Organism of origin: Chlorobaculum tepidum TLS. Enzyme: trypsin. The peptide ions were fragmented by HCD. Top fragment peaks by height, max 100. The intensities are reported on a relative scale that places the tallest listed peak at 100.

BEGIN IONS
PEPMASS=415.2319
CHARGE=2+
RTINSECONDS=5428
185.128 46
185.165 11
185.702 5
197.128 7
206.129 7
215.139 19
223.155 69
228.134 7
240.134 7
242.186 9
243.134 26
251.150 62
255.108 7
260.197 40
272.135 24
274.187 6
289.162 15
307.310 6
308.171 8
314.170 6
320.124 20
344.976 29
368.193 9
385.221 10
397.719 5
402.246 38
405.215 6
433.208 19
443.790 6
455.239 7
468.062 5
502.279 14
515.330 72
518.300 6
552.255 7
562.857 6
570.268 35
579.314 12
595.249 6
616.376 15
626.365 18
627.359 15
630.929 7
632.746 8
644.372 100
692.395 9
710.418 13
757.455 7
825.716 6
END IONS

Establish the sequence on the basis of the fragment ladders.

The precursor at m/z 415.2319 with charge 2+ has a neutral mass of 828.449 Da.

Reading the y ions from the C-terminus, with water plus a proton (19.018) as the start:
y2 260.197: +241.179 = tentatively K + L/I, order unknown
y? 579.314: +319.117 = an unassigned stretch
y? 692.395: +113.081 = L/I
Last y -> MH+ (whole peptide): 137.06 = H

The b ions, taken from the N-terminus, build up from a proton (1.007):
b2 251.150: +250.143 = tentatively H + L/I, order unknown
b3 308.171: +57.021 = G
b4 455.239: +147.068 = F
b5 570.268: +115.029 = D
From the last b ion up to MH+ less water: 241.18 = tentatively K + L/I, order unknown

Putting the steps together: HLGFD<241.179>. This is not a full sequence. I and L are not distinguished.

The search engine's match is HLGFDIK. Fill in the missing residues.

IK weighs 241.179, for the gap of 241.179.
Total: 828.449 Da calculated, 828.449 Da from the precursor.

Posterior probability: 0.99
Interpreted peaks: 260.197 -> y2 | 579.314 -> y5 | 692.395 -> y6 | 251.150 -> b2 | 308.171 -> b3 | 455.239 -> b4 | 570.268 -> b5 | 242.186 -> y2-H2O | 552.255 -> b5-H2O | 223.155 -> a2 | 320.124 -> internal GFD | 433.208 -> internal LGFD
Probably mixed in: ALELLNR/2 at m/z 414.75, with 185.128 -> b2 | 289.162 -> y2 | 314.170 -> b3 | 402.246 -> y3 | 515.330 -> y4 | 644.372 -> y5 | 757.455 -> y6